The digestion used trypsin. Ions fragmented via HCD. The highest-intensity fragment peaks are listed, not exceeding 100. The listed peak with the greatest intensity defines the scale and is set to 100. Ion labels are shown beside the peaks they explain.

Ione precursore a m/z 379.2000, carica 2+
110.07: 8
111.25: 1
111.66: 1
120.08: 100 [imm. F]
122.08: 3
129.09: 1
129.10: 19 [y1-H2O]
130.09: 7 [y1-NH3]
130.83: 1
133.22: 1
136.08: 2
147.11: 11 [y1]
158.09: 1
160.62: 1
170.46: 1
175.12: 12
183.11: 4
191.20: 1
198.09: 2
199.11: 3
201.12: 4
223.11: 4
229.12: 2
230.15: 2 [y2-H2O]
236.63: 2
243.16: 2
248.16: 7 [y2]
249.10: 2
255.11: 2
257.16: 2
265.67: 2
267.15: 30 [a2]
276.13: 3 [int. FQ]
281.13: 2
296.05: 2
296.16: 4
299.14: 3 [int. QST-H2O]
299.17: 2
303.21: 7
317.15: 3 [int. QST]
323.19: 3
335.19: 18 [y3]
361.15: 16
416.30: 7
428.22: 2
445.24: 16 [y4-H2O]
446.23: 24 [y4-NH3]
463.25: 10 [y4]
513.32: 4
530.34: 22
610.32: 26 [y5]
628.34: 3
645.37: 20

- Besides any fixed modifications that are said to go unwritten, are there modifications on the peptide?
  Modifications to report: none.

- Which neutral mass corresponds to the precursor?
  Take the m/z, subtract 1.00728, multiply what remains by 2, and you get 756.385 Da.

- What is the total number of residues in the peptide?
  The peptide has 6 residues.

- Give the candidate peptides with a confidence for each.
  #1 FFQSTK (very high, 99%)

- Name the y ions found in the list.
  y1, y2, y3, y4 and y5.

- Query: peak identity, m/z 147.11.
  The peak at m/z 147.11 belongs to y1, i.e. the last residue (K), charge 1+.

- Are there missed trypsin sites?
  No site was missed.